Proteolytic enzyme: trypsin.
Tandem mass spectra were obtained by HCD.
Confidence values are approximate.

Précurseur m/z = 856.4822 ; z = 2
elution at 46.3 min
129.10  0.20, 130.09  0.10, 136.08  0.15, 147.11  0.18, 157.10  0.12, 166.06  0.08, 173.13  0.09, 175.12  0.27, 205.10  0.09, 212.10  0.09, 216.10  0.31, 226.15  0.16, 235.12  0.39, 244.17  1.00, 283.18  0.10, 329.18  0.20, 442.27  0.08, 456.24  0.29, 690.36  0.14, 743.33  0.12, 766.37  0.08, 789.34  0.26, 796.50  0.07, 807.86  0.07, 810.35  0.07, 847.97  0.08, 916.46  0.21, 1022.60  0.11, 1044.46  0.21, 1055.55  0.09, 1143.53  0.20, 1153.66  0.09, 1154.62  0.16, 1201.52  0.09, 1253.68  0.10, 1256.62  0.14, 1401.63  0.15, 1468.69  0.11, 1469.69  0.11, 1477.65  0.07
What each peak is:
* 216.10 = b2
* 175.12 = y1
* 916.46 = y8
* 329.18 = b3
* 690.36 = y6
* 1022.60 = b9
* 1253.68 = y11-NH3
* 847.97 = prec-NH3^2
* 442.27 = b4
* 796.50 = b7
Proposed sequence: SQLLVVRPEMPSSLR
Assignment confidence: 99%
Modifications: none
Molecular formula: C74H130N22O22S
Explained intensity: 24%
Order not shown by the fragments: S1-Q2, V5-R7, P8-E9, M10-L14